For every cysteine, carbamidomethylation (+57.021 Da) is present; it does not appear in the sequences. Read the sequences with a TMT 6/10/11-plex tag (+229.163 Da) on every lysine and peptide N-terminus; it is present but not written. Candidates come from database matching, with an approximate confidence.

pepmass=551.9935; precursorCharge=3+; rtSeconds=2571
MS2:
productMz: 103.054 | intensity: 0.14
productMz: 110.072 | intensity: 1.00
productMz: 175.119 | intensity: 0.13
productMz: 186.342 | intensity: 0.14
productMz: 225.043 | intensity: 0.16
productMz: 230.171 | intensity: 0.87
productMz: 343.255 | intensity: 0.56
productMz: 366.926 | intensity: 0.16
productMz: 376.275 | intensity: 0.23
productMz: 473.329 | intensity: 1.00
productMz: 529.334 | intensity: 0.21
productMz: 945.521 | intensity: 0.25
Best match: LWVTTDVHPK, 99%
Elemental formula: C72[13C]8H126N16[15N]2O19
Error: -4.2 ppm
Matched intensity: 85%
Bonds covered: 5 of 9
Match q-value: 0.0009
From protein: Dynein axonemal heavy chain 5 (dnah5l, A0A8M1RI45)
Residues: 4162-4171
Protein's organism: Danio rerio
Order not fixed by the main ion series: V3-D6, V7-H8
Fragment ions: 110.072 immonium H, 230.171 tag ion, 343.255 b1, 376.275 y1, 473.329 y2, 529.334 b2, 945.521 b6

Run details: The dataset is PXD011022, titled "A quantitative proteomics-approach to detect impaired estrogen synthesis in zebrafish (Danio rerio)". The sample was obtained from Danio rerio. The sample was digested using trypsin. Mass spectrometer used: Q Exactive.